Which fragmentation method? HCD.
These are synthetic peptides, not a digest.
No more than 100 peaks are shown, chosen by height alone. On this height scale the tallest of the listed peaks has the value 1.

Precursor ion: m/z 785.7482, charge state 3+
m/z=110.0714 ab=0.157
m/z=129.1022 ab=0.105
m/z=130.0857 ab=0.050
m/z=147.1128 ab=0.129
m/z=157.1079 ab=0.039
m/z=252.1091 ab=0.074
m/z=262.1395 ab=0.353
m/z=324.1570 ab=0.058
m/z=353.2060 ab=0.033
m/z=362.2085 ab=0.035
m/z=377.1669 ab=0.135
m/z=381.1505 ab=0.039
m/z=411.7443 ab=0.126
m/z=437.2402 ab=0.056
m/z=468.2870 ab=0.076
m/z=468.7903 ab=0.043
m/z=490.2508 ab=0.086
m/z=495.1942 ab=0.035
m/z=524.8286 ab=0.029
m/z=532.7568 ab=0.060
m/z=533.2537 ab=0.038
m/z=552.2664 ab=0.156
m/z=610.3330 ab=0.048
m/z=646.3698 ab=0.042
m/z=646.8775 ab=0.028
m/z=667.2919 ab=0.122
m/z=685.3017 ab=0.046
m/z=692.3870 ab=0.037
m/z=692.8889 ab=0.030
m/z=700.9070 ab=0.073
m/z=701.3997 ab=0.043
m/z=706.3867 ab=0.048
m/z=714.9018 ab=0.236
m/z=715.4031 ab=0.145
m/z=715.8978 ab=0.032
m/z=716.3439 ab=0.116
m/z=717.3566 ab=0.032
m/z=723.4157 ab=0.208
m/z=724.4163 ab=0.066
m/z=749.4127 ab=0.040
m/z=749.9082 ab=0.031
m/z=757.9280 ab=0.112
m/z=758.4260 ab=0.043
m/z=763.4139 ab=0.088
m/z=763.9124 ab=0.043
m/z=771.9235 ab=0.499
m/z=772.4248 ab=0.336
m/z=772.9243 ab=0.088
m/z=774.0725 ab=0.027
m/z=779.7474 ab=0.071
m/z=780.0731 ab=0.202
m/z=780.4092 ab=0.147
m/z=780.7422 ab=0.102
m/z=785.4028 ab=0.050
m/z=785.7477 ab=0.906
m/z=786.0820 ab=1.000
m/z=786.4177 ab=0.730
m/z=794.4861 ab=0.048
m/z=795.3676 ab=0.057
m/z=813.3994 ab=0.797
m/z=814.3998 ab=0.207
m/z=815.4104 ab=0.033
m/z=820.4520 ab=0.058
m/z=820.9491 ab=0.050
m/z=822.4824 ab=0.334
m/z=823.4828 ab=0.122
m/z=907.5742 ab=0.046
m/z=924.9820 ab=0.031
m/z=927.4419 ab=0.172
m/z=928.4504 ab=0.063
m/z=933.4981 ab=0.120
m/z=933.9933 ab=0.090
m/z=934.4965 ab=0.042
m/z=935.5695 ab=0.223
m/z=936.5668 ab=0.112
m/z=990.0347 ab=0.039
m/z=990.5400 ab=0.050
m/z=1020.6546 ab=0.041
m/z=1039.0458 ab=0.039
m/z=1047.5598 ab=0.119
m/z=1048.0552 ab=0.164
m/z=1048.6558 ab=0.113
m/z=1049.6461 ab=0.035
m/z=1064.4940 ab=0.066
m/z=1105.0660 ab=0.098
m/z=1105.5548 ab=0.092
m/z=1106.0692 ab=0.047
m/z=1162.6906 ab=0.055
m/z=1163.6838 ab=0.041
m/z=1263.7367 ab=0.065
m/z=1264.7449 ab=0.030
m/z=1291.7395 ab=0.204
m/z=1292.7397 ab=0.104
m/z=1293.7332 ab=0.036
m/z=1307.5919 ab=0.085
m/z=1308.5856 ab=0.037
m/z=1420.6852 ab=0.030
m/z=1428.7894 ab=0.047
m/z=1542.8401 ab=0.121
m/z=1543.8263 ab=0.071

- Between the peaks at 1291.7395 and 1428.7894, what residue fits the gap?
  With a residue mass of 137.0589, histidine (H) matches the gap of 137.0499.

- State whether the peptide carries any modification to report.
  The answer is no.

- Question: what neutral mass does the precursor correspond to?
  Multiplying (m/z − 1.00728) by 3 gives a neutral mass of 2354.223 Da.

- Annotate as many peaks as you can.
  y1+ +K 147.1128 | y2+ +D 262.1395 | y3+ +D 377.1669 | y4+ +I 490.2508 | y6+ +PE 716.3439 | y7+ +P 813.3994 | y8+ +N 927.4419 | y9+ +H 1064.4940 | y9++ 532.7568 | y11+ +NE 1307.5919 | y12+ +L 1420.6852 | b6+ 610.3330 | b7+ +L 723.4157 | b7++ 362.2085 | b8+ +V 822.4824 | b8++ 411.7443 | b9+ +I 935.5695 | b9++ 468.2870 | b10+ +L 1048.6558 | b10++ 524.8286 | b11+ +N 1162.6906 | b12+ +E 1291.7395 | b12++ 646.3698 | b13+ +H 1428.7894 | b13++ 714.9018 | b14+ +N 1542.8401 | b14++ 771.9235 | b15++ +P 820.4520 | b17++ +PE 933.4981 | b18++ +I 990.0347 | b19++ +D 1047.5598 | b20++ +D 1105.0660 | y1-H2O+ 129.1022 | y1-NH3+ 130.0857 | b7-NH3+ 706.3867 | b7-H2O++ 353.2060 | b14-NH3++ 763.4139 | b17-NH3++ 924.9820 | b19-NH3++ 1039.0458 | a8+ 794.4861 | a9+ 907.5742 | a10+ 1020.6546 | a12+ 1263.7367 | precursor-H2O+++ 779.7474 | precursor-NH3+++ 780.0731 | precursor+++ 785.7477 | HN internal 252.1091 | PPE internal 324.1570 | NEH internal 381.1505 | PPEI internal 437.2402 | NEHN internal 495.1942 | PPEID internal 552.2664 | PPEIDD internal 667.2919 | imm. H 110.0714 | b9++ iso1 468.7903 | y9++ iso1 533.2537 | b12++ iso1 646.8775 | b13++ iso1 715.4031 | b7+ iso1 724.4163 | b14-NH3++ iso1 763.9124 | b14++ iso1 772.4248 | b14++ iso2 772.9243 | precursor-NH3+++ iso1 780.4092 | precursor-NH3+++ iso2 780.7422 | precursor+++ iso1 786.0820 | precursor+++ iso2 786.4177 | y7+ iso1 814.3998 | y7+ iso2 815.4104 | b15++ iso1 820.9491 | b8+ iso1 823.4828 | y8+ iso1 928.4504 | b17++ iso1 933.9933 | b17++ iso2 934.4965 | b9+ iso1 936.5668 | b18++ iso1 990.5400 | b19++ iso1 1048.0552 | b11+ iso1 1163.6838 | a12+ iso1 1264.7449 | b12+ iso1 1292.7397 | b12+ iso2 1293.7332 | y11+ iso1 1308.5856

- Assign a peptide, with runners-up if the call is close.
  RPTPASLVILNEHNPPEIDDK, confident, 99%

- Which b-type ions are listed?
  b6, b7, b8, b9, b10, b11, b12, b13, b14, b15, b17, b18, b19 and b20.